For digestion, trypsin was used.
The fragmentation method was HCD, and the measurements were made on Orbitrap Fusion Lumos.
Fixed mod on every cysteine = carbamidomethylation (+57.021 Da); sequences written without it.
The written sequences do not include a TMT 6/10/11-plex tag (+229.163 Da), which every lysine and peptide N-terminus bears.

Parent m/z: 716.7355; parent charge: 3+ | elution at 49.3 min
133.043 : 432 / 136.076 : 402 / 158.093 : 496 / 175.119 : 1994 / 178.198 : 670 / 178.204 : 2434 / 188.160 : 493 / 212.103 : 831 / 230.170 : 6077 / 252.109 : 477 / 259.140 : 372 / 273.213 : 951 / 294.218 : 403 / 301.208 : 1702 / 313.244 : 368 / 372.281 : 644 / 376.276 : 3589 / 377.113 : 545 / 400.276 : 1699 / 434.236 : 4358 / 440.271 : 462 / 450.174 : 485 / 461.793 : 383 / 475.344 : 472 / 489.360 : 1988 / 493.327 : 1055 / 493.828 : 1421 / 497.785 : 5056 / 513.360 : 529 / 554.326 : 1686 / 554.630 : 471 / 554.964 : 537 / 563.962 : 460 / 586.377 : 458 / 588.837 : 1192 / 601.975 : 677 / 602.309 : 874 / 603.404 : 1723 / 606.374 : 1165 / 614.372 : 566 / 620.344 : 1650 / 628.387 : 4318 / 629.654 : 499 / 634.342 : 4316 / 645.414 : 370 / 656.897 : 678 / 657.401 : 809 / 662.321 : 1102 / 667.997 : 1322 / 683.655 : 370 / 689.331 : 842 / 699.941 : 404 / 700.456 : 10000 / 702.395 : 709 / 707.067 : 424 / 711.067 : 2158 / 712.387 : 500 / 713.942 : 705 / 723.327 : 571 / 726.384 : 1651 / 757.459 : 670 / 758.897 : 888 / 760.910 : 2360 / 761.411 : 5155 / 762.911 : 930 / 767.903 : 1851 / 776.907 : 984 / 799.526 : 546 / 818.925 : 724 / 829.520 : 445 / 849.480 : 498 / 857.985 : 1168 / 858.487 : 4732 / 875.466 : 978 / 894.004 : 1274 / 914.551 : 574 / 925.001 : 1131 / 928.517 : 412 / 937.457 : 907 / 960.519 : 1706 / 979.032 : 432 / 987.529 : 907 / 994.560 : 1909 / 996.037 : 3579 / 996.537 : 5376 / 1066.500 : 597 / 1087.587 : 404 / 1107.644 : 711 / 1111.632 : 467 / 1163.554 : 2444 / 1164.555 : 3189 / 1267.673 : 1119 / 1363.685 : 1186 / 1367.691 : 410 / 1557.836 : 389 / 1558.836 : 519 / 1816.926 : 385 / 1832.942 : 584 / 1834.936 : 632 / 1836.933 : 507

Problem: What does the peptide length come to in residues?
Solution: Its length is 16 residues.

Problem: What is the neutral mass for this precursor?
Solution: First m/z − 1.00728, then × 3: 2147.185 Da.

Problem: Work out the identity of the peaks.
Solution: y1 +R = 175.119, y4 +AST = 434.236, y7 +SSD = 723.327, y9 +TL = 937.457, y10 +E = 1066.500, y11 +P = 1163.554, y12(2+) +K = 760.910, b1 +A = 301.208, b2 +V = 400.276, b3 +L = 513.360, b4 +D = 628.387, b5(2+) +K = 493.327, b7(2+) +PE = 606.374, b8(2+) +T = 656.897, b12(2+) = 857.985, y1-17 = 158.093, y2-17 = 259.140, b12-17(2+) = 849.480, b15-17(2+) = 979.032, a1 = 273.213, a2 = 372.281, prec-17(3+) = 711.067, internal LDK = 586.377, whole tag = 230.170, b8(2+)+i = 657.401, y11+i = 1164.555

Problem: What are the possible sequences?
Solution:
- AVLDKPETLSSDASTR: 99%